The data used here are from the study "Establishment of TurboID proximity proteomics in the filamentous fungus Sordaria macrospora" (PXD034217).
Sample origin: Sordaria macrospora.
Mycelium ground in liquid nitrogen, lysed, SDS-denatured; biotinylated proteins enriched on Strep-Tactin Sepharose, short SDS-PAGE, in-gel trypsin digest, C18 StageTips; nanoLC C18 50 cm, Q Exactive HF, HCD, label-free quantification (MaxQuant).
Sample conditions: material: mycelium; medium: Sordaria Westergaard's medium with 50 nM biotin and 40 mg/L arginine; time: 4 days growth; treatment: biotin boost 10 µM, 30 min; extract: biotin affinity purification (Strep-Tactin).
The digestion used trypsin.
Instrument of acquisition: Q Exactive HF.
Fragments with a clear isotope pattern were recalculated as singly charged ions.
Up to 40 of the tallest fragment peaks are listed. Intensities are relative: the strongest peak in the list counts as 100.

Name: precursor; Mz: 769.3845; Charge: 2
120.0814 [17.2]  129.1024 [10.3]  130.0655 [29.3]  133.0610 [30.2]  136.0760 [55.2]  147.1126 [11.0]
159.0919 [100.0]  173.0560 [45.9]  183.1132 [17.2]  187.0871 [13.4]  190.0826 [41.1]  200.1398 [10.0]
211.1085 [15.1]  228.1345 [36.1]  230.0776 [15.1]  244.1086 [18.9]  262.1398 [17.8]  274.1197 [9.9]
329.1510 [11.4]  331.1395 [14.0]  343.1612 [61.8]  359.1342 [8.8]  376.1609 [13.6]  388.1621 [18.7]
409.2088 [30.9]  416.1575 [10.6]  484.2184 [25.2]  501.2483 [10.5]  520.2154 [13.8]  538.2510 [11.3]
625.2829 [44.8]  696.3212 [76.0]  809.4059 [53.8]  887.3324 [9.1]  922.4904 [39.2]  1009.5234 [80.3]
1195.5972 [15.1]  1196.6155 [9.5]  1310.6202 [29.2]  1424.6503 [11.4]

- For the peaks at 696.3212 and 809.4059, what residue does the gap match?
  The residue mass of leucine or isoleucine (L/I) is 113.0841, which matches the gap of 113.0847.

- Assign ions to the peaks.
  y1 +K 147.1126; y2 +D 262.1398; y3 +F 409.2088; y4 +E 538.2510; y5 +S 625.2829; y6 +A 696.3212; y7 +I 809.4059; y8 +L 922.4904; y9 +S 1009.5234; y10 +W 1195.5972; y11 +D 1310.6202; b2 +IN 228.1345; b3 +D 343.1612; y1-H2O 129.1024; b2-NH3 211.1085; a2 200.1398; internal ND 230.0776; internal WS 274.1197; internal NDW 416.1575; immonium F 120.0814; immonium W 159.0919

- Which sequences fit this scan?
  INDWSLIASEFDK (confidence 90%)